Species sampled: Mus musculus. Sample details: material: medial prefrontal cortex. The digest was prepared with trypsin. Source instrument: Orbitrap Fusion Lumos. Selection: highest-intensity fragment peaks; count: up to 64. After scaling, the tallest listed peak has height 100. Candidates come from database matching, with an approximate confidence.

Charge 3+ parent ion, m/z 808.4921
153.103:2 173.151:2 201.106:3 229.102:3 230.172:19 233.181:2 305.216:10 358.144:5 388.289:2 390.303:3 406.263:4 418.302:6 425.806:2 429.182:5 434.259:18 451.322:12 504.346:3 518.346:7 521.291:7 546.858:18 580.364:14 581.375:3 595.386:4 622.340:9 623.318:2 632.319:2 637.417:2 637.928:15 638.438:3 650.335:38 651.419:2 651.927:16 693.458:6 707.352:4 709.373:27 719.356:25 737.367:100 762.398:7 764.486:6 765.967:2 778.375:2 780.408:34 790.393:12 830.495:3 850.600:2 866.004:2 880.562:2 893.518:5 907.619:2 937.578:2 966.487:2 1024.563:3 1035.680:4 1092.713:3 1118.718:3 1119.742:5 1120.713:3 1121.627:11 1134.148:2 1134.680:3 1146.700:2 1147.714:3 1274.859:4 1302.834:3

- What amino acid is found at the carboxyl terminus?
  Lysine, written K.

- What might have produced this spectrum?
  (+304.21)-LK(+304.21)GQGPLPMEAIEK(+304.21) 99%

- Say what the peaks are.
  546.858 b5 2+, 651.927 b7 2+, 580.364 y2, 451.322 y1, 1121.627 y7, 305.216 whole tag, 518.346 b4 2+, 764.486 y4, 418.302 b1, 693.458 y3, 358.144 int PME, 429.182 int PMEA, 893.518 y5, 1035.680 b4, 595.386 b6 2+, 830.495 b10 2+, 1302.834 b7, 1092.713 b5, 390.303 a1, 1024.563 y6, 765.967 b9 2+, 866.004 b11 2+, 850.600 b2, 425.806 b2 2+, 907.619 b3

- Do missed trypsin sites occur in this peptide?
  Total missed: 1 (after K2).

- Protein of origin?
  Coiled-coil and C2 domain-containing protein 1A (Cc2d1a, Q8K1A6), residues 62 to 75.

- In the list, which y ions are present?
  y1, y2, y3, y4, y5, y6 and y7.

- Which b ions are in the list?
  b1, b2, b3, b4, b5, b6, b7, b9, b10 and b11.